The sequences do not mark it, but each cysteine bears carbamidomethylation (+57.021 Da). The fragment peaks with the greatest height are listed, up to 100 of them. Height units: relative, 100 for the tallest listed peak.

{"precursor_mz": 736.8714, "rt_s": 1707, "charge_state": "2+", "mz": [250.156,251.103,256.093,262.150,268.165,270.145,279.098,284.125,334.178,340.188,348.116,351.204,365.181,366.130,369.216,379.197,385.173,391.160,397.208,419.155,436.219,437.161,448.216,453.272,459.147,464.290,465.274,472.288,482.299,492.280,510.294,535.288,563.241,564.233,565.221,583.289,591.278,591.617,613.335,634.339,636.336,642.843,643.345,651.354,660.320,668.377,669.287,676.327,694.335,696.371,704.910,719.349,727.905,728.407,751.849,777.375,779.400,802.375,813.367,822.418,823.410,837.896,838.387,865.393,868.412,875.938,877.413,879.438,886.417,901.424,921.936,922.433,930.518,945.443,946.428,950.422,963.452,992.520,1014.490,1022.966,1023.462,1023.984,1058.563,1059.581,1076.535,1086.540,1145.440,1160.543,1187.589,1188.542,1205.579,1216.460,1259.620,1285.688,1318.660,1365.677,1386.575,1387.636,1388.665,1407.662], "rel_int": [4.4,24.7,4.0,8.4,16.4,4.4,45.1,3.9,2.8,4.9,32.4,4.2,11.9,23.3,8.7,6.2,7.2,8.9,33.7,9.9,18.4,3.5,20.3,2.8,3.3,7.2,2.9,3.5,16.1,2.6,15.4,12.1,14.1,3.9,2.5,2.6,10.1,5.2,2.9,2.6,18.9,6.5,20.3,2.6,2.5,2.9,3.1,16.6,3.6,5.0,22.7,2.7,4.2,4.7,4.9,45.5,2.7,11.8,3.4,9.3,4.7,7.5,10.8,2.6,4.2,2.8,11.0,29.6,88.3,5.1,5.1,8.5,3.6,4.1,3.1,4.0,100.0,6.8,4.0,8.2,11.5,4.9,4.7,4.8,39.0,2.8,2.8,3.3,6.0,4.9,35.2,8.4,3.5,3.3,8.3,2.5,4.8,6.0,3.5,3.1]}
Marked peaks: 262.150 (y2 +SR), 448.216 (y4 +GE), 563.241 (y5 +D), 676.327 (y6 +I), 777.375 (y7 +T), 963.452 (y8 +W), 1076.535 (y9 +I), 1205.579 (y10 +E), 1318.660 (y11 +I), 268.165 (b3 +GPI), 397.208 (b4 +E), 510.294 (b5 +I), 696.371 (b6 +W), 945.443 (y8-18), 946.428 (y8-17), 1188.542 (y10-17), 250.156 (b3-18), 379.197 (b4-18), 492.280 (b5-18), 369.216 (a4), 482.299 (a5), 668.377 (a6), 340.188 (int(PIE)), 453.272 (int(PIEI))
Candidate: GPIEIWTIDGESR (confidence 99%)
Mods: none; Error: -1.7 ppm; Intensity explained: 38%; Cleavages seen: 9 of 12; Residues the ladder does not order: G1-P2, G10-E11, S12-R13

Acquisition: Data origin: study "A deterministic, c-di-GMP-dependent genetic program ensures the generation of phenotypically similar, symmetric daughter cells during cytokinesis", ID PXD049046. Species of origin: Myxococcus xanthus. The sample: material: cells; treatment: biotin 100 µM and cephalexin 35 µg/ml; time: 4 h; medium: 1% CTT liquid medium; extract: streptavidin enrichment of biotinylated proteins, on-bead tryptic digest. Cleaved with trypsin. The fragmentation method was HCD, and the measurements were made on Orbitrap Exploris 480.